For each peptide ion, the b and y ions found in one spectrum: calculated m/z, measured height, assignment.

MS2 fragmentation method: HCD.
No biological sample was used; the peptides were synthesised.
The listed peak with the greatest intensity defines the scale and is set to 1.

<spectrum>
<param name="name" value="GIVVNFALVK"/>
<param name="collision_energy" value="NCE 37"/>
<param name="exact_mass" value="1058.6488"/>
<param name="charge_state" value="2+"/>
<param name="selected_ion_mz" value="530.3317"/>
<masses>147.113 171.113 246.181 270.181 359.265 369.250 430.302 577.371 630.361 691.414 790.482 889.551</masses>
<heights>0.32 1.00 0.41 0.52 0.41 0.02 0.33 0.29 0.01 0.78 0.65 0.31</heights>
<assignment>"y1" "b2" "y2" "b3" "y3" "b4" "y4" "y5" "b6" "y6" "y7" "y8"</assignment>
</spectrum>

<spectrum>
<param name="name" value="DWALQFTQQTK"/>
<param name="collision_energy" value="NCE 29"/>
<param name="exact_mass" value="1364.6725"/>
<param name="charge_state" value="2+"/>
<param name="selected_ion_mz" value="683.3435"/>
<masses>147.113 248.160 302.114 373.151 376.219 486.235 605.325 752.394 862.409 880.452 993.536 1064.573</masses>
<heights>0.11 0.09 0.98 1.00 0.07 0.12 0.35 0.69 0.08 0.74 0.52 0.50</heights>
<assignment>"y1" "y2" "b2" "b3" "y3" "b4" "y5" "y6" "b7" "y7" "y8" "y9"</assignment>
</spectrum>

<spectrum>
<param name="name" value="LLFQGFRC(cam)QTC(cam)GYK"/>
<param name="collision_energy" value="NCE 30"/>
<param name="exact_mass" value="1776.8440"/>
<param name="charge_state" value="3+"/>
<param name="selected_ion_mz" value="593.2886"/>
<masses>147.113 227.175 310.176 367.198 527.228 610.271 628.276 638.782 702.811 776.345 832.887 1276.556</masses>
<heights>0.05 0.15 0.02 0.03 0.03 0.02 0.02 0.31 0.24 1.00 0.23 0.02</heights>
<assignment>"y1" "b2" "y2" "y3" "y4" "y9^2+" "y5" "y10^2+" "y11^2+" "y12^2+" "y13^2+" "y10"</assignment>
</spectrum>

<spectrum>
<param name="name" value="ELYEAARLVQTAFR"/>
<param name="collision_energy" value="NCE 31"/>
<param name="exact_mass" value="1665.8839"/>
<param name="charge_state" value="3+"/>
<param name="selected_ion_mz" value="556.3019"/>
<masses>175.119 243.134 322.187 393.224 406.197 494.272 495.796 523.287 531.314 566.833 622.331 631.354 712.886 721.399 769.428 834.483</masses>
<heights>0.07 0.11 0.02 0.04 0.01 0.13 0.06 0.01 0.28 0.78 0.30 0.81 1.00 0.04 0.04 0.02</heights>
<assignment>"y1" "b2" "y2" "y3" "b3" "y4" "y8^2+" "b9^2+" "y9^2+" "y10^2+" "y5" "y11^2+" "y12^2+" "y6" "y13^2+" "y7"</assignment>
</spectrum>

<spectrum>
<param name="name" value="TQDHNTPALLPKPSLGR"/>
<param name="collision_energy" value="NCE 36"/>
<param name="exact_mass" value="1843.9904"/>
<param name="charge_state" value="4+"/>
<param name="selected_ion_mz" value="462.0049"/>
<masses>175.119 230.114 232.140 265.158 298.625 329.206 345.140 345.224 349.149 377.732 432.257 434.274 482.199 490.816 526.335 529.309 574.861 596.242 657.404 697.290 754.457 865.380 867.541 978.464 980.625 1051.662</masses>
<heights>0.07 0.04 0.02 0.10 0.02 0.04 0.01 0.04 0.02 0.12 0.14 0.05 0.05 0.03 0.03 1.00 0.04 0.09 0.09 0.09 0.73 0.04 0.06 0.02 0.03 0.01</heights>
<assignment>"y1" "b2" "y2" "y5^2+" "b5^2+" "y6^2+" "b3" "y3" "b6^2+" "y7^2+" "y4" "y8^2+" "b4" "y9^2+" "y10^2+" "y5" "y11^2+" "b5" "y6" "b6" "y7" "b8" "y8" "b9" "y9" "y10"</assignment>
</spectrum>

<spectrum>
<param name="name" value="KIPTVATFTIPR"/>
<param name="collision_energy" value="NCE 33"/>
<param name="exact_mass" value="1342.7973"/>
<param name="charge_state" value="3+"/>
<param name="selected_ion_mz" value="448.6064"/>
<masses>175.119 242.186 270.181 272.172 305.700 317.190 385.256 440.287 486.303 539.355 610.392 633.372 711.440 734.420 805.457 858.508 904.525</masses>
<heights>0.14 0.06 0.01 0.42 0.02 0.03 0.27 0.08 1.00 0.17 0.10 0.52 0.07 0.28 0.10 0.02 0.01</heights>
<assignment>"y1" "b2" "b5^2+" "y2" "b6^2+" "y5^2+" "y3" "b4" "y4" "b5" "b6" "y5" "b7" "y6" "y7" "b8" "y8"</assignment>
</spectrum>